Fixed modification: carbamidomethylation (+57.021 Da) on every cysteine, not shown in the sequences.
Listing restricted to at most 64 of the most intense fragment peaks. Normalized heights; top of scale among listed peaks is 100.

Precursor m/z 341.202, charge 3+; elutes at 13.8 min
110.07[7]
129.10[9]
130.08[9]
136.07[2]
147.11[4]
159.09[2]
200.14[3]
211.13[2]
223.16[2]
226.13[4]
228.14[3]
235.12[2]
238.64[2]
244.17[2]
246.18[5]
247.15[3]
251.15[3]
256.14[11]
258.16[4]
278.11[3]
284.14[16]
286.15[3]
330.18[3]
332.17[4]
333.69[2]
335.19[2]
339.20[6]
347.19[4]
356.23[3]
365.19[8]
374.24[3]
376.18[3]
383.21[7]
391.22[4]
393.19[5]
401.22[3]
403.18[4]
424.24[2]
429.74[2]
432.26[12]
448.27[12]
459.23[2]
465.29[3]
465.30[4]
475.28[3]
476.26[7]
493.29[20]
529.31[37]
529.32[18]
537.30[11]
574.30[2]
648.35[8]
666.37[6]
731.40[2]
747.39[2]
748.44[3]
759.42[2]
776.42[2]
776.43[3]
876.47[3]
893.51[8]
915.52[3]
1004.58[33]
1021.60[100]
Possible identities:
#1 KNIHPWVK | near certain
PTMs: none; Calculated monoisotopic mass: 1020.5869 Da; Intensity explained: 53%; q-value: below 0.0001; Precursor neutral mass: 1020.584 Da
Labelled peaks: 147.11 [y1]; 246.18 [y2]; 432.26 [y3]; 529.31 [y4]; 666.37 [y5]; 333.69 [y5 2+]; 893.51 [y7]; 356.23 [b3]; 493.29 [b4]; 247.15 [b4 2+]; 776.42 [b6]; 129.10 [y1-H2O]; 876.47 [y7-NH3]; 339.20 [b3-NH3]; 475.28 [b4-H2O]; 476.26 [b4-NH3]; 238.64 [b4-NH3 2+]; 429.74 [b7-NH3 2+]; 465.30 [a4]; 1021.60 [prec]; 383.21 [internal PWV]; 110.07 [immonium H]

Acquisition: For digestion, trypsin was used.